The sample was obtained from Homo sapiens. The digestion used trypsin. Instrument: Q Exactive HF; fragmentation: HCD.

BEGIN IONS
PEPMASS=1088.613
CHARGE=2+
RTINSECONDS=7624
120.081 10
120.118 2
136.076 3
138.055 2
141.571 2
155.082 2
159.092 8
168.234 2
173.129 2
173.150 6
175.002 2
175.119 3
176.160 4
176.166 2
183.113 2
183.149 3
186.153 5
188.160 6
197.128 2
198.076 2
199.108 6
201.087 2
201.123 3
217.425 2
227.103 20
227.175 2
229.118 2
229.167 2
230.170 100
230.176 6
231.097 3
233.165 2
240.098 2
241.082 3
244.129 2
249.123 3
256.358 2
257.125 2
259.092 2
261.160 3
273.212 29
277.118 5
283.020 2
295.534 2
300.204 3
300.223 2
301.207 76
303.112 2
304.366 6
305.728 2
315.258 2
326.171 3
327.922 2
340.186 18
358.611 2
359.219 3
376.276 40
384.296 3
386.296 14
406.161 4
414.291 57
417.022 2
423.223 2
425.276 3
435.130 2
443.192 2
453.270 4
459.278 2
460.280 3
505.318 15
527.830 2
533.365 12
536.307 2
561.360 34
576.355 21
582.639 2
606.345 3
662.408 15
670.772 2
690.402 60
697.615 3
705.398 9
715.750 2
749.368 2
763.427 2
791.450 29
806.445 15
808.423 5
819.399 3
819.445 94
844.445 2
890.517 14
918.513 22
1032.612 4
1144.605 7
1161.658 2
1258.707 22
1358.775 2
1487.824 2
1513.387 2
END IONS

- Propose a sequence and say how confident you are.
  [TMT6plex]-ALFEEVPELLTEAEK[TMT6plex]
Est. probability: 0.99
Other possibilities: none in contention

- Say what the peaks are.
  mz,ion
120.081,Imm-F
197.128,internal VP
199.108,internal PE-CO
201.087,internal EA
201.123,internal EV-CO
227.103,internal PE
227.175,internal LL
229.118,internal EV
230.170,intact tag
231.097,internal TE
233.165,internal LF-CO
241.082,internal EE-H2O
249.123,internal FE-CO
259.092,internal EE
261.160,internal LF
273.212,a1
277.118,internal FE
301.207,b1
326.171,internal EVP
340.186,internal PEL
376.276,y1
386.296,a2
406.161,internal FEE
414.291,b2
453.270,internal PELL
505.318,y2
533.365,a3
561.360,b3
576.355,y3
662.408,a4
690.402,b4
705.398,y4
791.450,a5
806.445,y5
819.445,b5
890.517,a6
918.513,b6
1032.612,y7
1144.605,b8
1161.658,y8
1258.707,y9